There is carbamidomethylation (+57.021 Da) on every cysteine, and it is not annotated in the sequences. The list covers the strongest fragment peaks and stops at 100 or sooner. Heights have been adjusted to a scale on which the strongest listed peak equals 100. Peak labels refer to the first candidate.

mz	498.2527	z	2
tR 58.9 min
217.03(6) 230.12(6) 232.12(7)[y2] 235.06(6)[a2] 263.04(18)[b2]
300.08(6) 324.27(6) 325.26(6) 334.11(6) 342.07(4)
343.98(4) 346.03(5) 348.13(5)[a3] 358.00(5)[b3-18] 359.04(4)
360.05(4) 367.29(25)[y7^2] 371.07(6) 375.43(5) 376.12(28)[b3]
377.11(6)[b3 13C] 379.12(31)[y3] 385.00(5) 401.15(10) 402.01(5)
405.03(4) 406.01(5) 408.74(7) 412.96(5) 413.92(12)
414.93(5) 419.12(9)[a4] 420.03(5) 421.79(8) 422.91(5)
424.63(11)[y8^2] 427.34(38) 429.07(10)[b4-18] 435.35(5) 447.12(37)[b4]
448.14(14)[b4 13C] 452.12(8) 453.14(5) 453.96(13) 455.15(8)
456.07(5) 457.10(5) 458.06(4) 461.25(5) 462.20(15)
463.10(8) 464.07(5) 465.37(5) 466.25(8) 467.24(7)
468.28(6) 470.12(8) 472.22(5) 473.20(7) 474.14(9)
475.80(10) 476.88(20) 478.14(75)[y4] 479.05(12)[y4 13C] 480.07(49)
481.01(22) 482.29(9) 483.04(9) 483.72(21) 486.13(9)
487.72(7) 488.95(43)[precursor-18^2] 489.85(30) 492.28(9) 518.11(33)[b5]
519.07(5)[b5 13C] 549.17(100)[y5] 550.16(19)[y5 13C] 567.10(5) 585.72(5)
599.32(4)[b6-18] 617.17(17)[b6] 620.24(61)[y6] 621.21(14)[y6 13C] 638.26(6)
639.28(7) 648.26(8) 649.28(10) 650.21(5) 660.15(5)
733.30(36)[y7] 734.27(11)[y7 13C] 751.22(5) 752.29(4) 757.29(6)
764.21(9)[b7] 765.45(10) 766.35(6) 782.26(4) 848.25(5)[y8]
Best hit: FDLAAVM(ox)GR (99%)
PTMs: oxidation on M7; Elemental formula: C43H70N12O13S; Calculated mass: 994.4906 Da; Precursor error: +0.2 ppm; Bond coverage: 7 of 8; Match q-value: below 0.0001; Neutral mass: 994.491 Da; Order not fixed by the main ion series: G8-R9

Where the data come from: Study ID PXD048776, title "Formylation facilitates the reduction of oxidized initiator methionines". In terms of species, the sample is from Escherichia coli. Sample details: method: C18 nanoLC, Orbitrap Fusion Lumos, positive mode, DDA CID. Peptides were produced with trypsin as the protease. Ions fragmented via CID. Expect fragment mass errors of up to 0.5 m/z.